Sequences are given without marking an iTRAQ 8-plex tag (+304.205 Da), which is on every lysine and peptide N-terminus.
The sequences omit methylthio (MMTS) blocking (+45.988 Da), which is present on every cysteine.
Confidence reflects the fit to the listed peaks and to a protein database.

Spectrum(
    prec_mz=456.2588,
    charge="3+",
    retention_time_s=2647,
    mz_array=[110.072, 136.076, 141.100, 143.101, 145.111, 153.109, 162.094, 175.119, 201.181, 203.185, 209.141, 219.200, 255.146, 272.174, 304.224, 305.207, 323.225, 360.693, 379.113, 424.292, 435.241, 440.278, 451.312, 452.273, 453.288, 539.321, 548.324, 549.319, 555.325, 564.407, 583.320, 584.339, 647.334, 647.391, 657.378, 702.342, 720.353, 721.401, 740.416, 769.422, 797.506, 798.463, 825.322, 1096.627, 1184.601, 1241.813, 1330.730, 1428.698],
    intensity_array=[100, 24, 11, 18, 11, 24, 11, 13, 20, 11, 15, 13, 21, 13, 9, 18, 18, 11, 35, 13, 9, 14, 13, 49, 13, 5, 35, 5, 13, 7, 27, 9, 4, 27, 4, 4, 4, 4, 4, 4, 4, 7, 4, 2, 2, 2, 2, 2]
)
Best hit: FMHVLYPR
Est. probability: 99%
Alternatives: none found
Calculated mass: 1365.7534 Da
Error: +0.8 ppm
Bonds covered: 7 of 7
Taxon: Homo sapiens
Observed mass: 1365.755 Da
Order taken from the database: none
Ion assignments: 110.07 -> immonium H; 136.08 -> immonium Y; 175.12 -> y1; 255.15 -> y2-NH3; 272.17 -> y2; 360.69 -> b3^2; 424.29 -> a1; 435.24 -> y3; 452.27 -> b1; 548.32 -> y4; 555.33 -> a2; 583.32 -> b2; 647.39 -> y5

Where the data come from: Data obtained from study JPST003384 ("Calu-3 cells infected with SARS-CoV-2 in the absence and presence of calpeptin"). Species: Homo sapiens. Recorded for this sample: strain: Calu-3; material: cells. Proteins were cut into peptides with trypsin. Acquisition was done on TripleTOF 5600.